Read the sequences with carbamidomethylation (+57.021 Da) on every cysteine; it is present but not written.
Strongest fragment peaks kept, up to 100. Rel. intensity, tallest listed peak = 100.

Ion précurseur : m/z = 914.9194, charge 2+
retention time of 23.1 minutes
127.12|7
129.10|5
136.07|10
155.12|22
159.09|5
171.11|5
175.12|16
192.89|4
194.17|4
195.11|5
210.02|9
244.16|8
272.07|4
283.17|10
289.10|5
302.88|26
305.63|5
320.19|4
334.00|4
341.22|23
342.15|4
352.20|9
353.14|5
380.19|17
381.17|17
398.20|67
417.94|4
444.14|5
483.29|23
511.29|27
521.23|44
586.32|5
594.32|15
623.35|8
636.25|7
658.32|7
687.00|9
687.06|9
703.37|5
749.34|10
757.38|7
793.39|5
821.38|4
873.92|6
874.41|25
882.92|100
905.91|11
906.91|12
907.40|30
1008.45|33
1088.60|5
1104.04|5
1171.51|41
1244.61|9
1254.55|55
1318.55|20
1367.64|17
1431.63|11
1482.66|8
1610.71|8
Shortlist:
- (+26)-KGADIM(ox)YTGTLDCWR	0.90
Modifications: an acetaldehyde adduct on the N-terminus and oxidation on M6 | Bond coverage: 11 of 14 | Protein match: ADP/ATP translocase 1 (Slc25a4, P48962) | Protein's organism: Mus musculus | Order not shown by the fragments: G2-A3, G9-T10, C13-W14
Fragment annotation: 127.12: a1 | 136.07: imm Y | 155.12: b1 | 159.09: imm W | 175.12: y1 | 195.11: b2-NH3 | 283.17: b3 | 380.19: b4-H2O | 381.17: b4-NH3 | 398.20: b4 | 483.29: a5 | 511.29: b5 | 521.23: y3 | 594.32: b6-CH4SO | 636.25: y4 | 658.32: b6 | 749.34: y5 | 757.38: b7-CH4SO | 793.39: a7 | 821.38: b7 | 882.92: prec-CH4SO 2+ | 905.91: prec-H2O 2+ | 907.40: y7 | 1008.45: y8 | 1171.51: y9 | 1244.61: b12-CH4SO | 1254.55: y10-CH4SO | 1318.55: y10 | 1367.64: y11-CH4SO | 1431.63: y11 | 1482.66: y12-CH4SO | 1610.71: y14-CH4SO

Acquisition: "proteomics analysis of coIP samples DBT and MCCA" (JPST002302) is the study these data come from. Organism(s): Mus musculus. Conditions of this sample: genotype: wild type; treatment: anti-DBT antibody pull-down. Digested with trypsin. Data were collected with HCD fragmentation on Q Exactive.